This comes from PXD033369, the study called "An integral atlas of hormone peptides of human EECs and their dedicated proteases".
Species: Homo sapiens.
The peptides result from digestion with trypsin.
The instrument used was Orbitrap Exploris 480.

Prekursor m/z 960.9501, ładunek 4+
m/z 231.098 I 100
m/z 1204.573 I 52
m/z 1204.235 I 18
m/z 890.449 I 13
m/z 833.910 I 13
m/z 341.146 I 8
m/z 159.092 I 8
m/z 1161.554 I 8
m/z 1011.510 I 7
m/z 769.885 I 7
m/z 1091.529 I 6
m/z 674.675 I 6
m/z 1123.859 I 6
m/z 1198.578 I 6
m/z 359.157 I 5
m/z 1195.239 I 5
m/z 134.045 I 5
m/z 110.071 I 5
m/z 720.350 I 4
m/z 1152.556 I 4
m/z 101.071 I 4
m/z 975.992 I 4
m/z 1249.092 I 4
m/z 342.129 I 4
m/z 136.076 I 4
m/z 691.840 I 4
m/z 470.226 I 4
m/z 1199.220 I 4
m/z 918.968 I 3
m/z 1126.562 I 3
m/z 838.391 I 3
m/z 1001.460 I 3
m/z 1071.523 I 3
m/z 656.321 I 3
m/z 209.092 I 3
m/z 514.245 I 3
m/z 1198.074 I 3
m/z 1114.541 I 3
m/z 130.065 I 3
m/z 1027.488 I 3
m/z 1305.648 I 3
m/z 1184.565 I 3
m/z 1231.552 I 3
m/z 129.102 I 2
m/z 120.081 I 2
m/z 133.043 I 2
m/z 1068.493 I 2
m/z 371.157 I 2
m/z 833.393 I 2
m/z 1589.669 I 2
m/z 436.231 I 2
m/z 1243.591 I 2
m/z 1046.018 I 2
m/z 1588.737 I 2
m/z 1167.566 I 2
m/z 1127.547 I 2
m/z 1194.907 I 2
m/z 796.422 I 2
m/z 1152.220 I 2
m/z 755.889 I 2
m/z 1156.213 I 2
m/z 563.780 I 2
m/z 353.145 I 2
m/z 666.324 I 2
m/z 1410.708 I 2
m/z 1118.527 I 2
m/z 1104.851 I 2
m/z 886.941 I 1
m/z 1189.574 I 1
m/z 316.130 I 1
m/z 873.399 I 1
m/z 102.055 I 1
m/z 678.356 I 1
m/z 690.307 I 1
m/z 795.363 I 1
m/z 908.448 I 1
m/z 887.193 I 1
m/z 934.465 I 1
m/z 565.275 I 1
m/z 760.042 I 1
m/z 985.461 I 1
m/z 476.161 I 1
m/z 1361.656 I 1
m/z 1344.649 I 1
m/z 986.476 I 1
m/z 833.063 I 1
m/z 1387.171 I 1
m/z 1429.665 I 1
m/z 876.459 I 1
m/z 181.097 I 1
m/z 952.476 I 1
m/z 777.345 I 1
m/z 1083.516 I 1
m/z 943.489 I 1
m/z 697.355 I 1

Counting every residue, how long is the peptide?
33 residues.

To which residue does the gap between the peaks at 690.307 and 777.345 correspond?
The interval measures 87.038 and matches serine (S), residue mass 87.032.

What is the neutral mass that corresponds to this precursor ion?
3839.771 Da. Working: subtract the proton mass 1.00728 from the m/z, then multiply by 4.

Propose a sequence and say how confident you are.
MREC[Carbamidomethyl]ISIHVGQAGVQIGNAC[Carbamidomethyl]WELYC[Carbamidomethyl]LEHGIQPD - high, 99%

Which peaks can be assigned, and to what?
y1 = 134.045, y2 = 231.098, y3 = 359.157, y6 = 666.324, y7 = 795.363, y8 = 908.448, y9 = 1068.493, y10 = 1231.552, y11 = 1344.649, b5 = 690.307, b6 = 777.345, b8 = 1027.488, b8^2+ = 514.245, b9 = 1126.562, b9^2+ = 563.780, b11^2+ = 656.321, b12^2+ = 691.840, b13^2+ = 720.350, b14^2+ = 769.885, b15^2+ = 833.910, b16^2+ = 890.449, b17^2+ = 918.968, b18^2+ = 975.992, b19^2+ = 1011.510, b19^3+ = 674.675, b20^2+ = 1091.529, b21^2+ = 1184.565, b22^2+ = 1249.092, b22^3+ = 833.063, b23^2+ = 1305.648, b24^2+ = 1387.171, b28^3+ = 1104.851, b29^3+ = 1123.859, b30^3+ = 1161.554, b31^3+ = 1204.235, y3-H2O = 341.146, y3-NH3 = 342.129, b7-NH3 = 873.399, int(WE) = 316.130, int(HGIQ) = 436.231, int(C[Carbamidomethyl]WE) = 476.161, Imm-Q = 101.071, Imm-E = 102.055, Imm-H = 110.071, Imm-C(cam) = 133.043, Imm-Y = 136.076, Imm-W = 159.092, b22^3+ M+1 = 833.393, b31^3+ M+1 = 1204.573

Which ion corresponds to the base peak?
Assignment for m/z 231.098: y2, i.e. the last 2 residues (PD), charge 1+.